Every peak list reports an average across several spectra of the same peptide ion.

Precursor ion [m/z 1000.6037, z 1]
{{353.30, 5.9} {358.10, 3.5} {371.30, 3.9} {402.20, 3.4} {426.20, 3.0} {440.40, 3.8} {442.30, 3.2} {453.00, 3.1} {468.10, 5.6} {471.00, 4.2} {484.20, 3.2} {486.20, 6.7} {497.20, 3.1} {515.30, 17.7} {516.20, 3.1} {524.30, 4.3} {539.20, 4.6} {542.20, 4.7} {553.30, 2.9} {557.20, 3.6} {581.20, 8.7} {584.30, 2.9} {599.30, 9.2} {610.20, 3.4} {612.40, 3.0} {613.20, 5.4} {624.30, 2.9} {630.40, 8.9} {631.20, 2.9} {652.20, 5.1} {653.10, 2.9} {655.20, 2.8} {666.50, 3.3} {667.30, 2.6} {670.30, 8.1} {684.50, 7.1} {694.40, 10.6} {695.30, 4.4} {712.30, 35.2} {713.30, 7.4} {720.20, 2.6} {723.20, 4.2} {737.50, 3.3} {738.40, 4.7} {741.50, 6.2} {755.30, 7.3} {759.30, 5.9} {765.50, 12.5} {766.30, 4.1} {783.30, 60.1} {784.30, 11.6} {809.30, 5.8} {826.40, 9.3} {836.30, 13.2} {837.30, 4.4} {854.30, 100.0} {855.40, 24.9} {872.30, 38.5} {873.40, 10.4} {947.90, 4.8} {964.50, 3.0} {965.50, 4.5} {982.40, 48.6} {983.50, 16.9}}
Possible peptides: {"KLEDLLAAK": 0.99}
Modifications: none | Elemental formula: C45H81N11O14 | Bonds covered: 7 of 8 | Protein match: Transaldolase A (talA, P0A867) | Protein's organism: Escherichia coli
Fragment assignments: y5 515.30 | y6 630.40 | y8 872.30 | b5 599.30 | b6 712.30 | b7 783.30 | b8 854.30 | b5-H2O 581.20 | b6-H2O 694.40 | b7-H2O 765.50 | b8-H2O 836.30 | a8 826.40 | parent-H2O 982.40 | y5 iso1 516.20 | b6-H2O iso1 695.30 | b6 iso1 713.30 | b7 iso1 784.30 | b8-H2O iso1 837.30 | b8 iso1 855.40 | y8 iso1 873.40

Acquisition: Source organism: Escherichia coli. Fragmentation technique: CID. MS2 resolution: low (0.5 m/z tolerance).